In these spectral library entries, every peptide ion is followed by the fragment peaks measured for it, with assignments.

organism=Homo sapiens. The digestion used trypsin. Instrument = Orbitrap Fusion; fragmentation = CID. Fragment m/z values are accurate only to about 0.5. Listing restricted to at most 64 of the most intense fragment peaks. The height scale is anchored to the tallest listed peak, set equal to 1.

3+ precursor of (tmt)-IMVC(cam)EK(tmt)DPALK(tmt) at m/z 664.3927
657.5 : 1.00 y4
668.2 : 0.83 b7²⁺
919.2 : 0.51
918.0 : 0.45
632.5 : 0.41
825.1 : 0.32 y10²⁺
917.1 : 0.23
610.6 : 0.18 b6²⁺
376.4 : 0.16 y1
230.4 : 0.15
658.5 : 0.14 y4 13C
565.7 : 0.14 y6²⁺
881.6 : 0.13
992.3 : 0.13
489.5 : 0.12 y2
474.4 : 0.11 b2
862.5 : 0.11 b5
343.4 : 0.10 b1
759.6 : 0.10 y9²⁺
752.0 : 0.09 b9²⁺
710.1 : 0.09 y8²⁺
573.7 : 0.09
1180.3 : 0.09
643.0 : 0.09
1179.3 : 0.08
629.8 : 0.07
1177.3 : 0.07
650.1 : 0.07
315.5 : 0.07
910.1 : 0.06
613.0 : 0.06
1178.3 : 0.06
762.3 : 0.06
808.3 : 0.05
809.0 : 0.05
596.7 : 0.05
908.6 : 0.05
634.4 : 0.05
639.5 : 0.05 y4-H2O
473.4 : 0.05
861.2 : 0.05
618.9 : 0.05
817.4 : 0.05
733.3 : 0.05
1105.2 : 0.05
648.6 : 0.04
1334.6 : 0.04
737.9 : 0.04
772.4 : 0.04
637.7 : 0.04
656.4 : 0.04
646.3 : 0.04
993.3 : 0.04
377.4 : 0.04 y1 13C
619.6 : 0.03
560.4 : 0.03 y3
1181.3 : 0.03
794.6 : 0.03
834.2 : 0.03
502.5 : 0.03
503.5 : 0.03
500.3 : 0.03
490.6 : 0.03 y2 13C
1176.3 : 0.03
How sure: confident, 99%